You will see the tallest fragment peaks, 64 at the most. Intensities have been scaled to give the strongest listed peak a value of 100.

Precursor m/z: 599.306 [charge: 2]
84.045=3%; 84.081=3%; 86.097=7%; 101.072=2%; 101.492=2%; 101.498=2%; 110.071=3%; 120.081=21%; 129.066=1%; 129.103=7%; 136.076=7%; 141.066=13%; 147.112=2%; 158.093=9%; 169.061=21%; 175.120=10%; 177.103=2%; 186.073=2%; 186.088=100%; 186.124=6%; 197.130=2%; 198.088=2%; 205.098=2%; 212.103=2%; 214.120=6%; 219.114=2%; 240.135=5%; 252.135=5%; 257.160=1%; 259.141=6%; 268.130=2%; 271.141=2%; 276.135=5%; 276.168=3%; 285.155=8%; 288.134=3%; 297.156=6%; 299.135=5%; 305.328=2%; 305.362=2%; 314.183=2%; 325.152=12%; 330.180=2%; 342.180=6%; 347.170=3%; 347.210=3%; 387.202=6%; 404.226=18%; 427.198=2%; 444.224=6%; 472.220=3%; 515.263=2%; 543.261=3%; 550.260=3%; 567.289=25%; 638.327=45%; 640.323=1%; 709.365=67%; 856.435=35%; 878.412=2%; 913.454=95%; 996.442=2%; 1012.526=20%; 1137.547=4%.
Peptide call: ANVGFAAYGATR (confidence 99%)
Elemental formula: C53H80N16O16
Monoisotopic mass: 1196.5938 Da
Backbone bonds with an ion: 9 of 11
Observed mass: 1196.597 Da
Residues whose order the peaks leave open: A1-N2, G9-A10
Assignments: 175.120 -> y1, 276.168 -> y2, 404.226 -> y4, 567.289 -> y5, 638.327 -> y6, 709.365 -> y7, 856.435 -> y8, 913.454 -> y9, 1012.526 -> y10, 186.088 -> b2, 285.155 -> b3, 342.180 -> b4, 259.141 -> y2-17, 330.180 -> y3-17, 387.202 -> y4-17, 550.260 -> y5-17, 169.061 -> b2-17, 268.130 -> b3-17, 325.152 -> b4-17, 472.220 -> b5-17, 543.261 -> b6-17, 158.093 -> a2, 257.160 -> a3, 314.183 -> a4, 101.072 -> int(GA-28), 129.066 -> int(GA), 177.103 -> int(GF-28), 186.124 -> int(NV-28), 205.098 -> int(GF), 214.120 -> int(NV), 219.114 -> int(FA), 271.141 -> int(NVG), 276.135 -> int(GFA), 347.170 -> int(GFAA), 120.081 -> immonium F, 136.076 -> immonium Y

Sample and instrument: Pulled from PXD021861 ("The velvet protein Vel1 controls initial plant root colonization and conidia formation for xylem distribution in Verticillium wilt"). Species sampled: Verticillium dahliae JR2. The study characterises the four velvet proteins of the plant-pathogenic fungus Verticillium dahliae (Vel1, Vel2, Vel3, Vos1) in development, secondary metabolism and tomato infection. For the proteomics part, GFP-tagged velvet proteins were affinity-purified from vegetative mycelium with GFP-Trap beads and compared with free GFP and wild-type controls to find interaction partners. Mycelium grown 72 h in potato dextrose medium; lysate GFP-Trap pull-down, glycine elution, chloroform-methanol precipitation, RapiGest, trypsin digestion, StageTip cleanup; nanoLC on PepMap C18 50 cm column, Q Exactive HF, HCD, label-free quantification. For digestion, trypsin was used. Acquisition details: instrument Q Exactive HF, fragmentation HCD.